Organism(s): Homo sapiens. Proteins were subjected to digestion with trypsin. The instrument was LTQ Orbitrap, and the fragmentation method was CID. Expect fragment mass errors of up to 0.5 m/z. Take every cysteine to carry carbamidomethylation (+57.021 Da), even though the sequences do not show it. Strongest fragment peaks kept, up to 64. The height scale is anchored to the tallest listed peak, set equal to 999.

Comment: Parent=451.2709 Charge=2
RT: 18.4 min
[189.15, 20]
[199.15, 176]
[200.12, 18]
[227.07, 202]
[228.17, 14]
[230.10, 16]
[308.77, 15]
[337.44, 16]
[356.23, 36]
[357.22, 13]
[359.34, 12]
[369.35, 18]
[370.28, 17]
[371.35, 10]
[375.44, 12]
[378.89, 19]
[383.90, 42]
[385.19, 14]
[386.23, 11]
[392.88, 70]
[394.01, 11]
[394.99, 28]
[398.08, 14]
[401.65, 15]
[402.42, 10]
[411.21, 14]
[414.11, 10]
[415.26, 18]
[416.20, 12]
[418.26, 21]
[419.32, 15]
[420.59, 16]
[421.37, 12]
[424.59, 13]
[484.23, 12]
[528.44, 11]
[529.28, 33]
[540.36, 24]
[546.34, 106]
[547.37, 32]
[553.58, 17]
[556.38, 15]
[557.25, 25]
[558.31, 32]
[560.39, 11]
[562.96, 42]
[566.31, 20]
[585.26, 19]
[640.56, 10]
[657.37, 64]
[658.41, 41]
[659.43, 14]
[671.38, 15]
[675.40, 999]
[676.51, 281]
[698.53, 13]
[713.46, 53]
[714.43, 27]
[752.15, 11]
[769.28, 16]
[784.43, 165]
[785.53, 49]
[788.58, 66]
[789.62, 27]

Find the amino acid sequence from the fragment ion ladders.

Precursor m/z = 451.2709, charge = 2+, neutral mass = 900.527 Da.

With water plus a proton (19.018) as the starting point, the y ladder from the C-terminus reads:
y2 189.15: +170.13 = a gap (could be A + V, or G + L/I, in either order)
y4 418.26: +229.11 = a gap (could be D + N, or K/Q + T, in either order)
y5 546.34: +128.08 = K/Q
y6 675.40: +129.06 = E
y7 788.58: +113.18 = L/I
How far from the last y ion to MH+? 112.95 = L/I

Reading from the N-terminal end, the b series starts at a proton (1.007):
b2 227.07: +226.06 = a gap (could be E + P, or L/I + L/I, in either order)
b3 356.23: +129.16 = E
b 713.46: +357.23 = residues not identified by this step
b 784.43: +70.97 = A
The last b ion falls 99.09 short of MH+ minus water, which corresponds to V

Combined: LLE(K/Q)<gap 229.11>AV. These steps give only the mass of each gap. Mass does not tell L from I, so L stands for either.

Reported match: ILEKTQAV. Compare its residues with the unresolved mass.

- TQ: calculated 229.106, observed 229.11
The peptide's calculated mass is 900.528 Da.

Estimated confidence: 99%
Labelled peaks:
m/z 189.15: y2
m/z 199.15: a2
m/z 227.07: b2
m/z 356.23: b3
m/z 394.99: y7²⁺
m/z 418.26: y4
m/z 529.28: y5-NH3
m/z 546.34: y5
m/z 547.37: y5 iso1
m/z 657.37: y6-H2O
m/z 675.40: y6
m/z 676.51: y6 iso1
m/z 713.46: b6
m/z 714.43: b6 iso1
m/z 784.43: b7
m/z 785.53: b7 iso1
m/z 788.58: y7
m/z 789.62: y7 iso1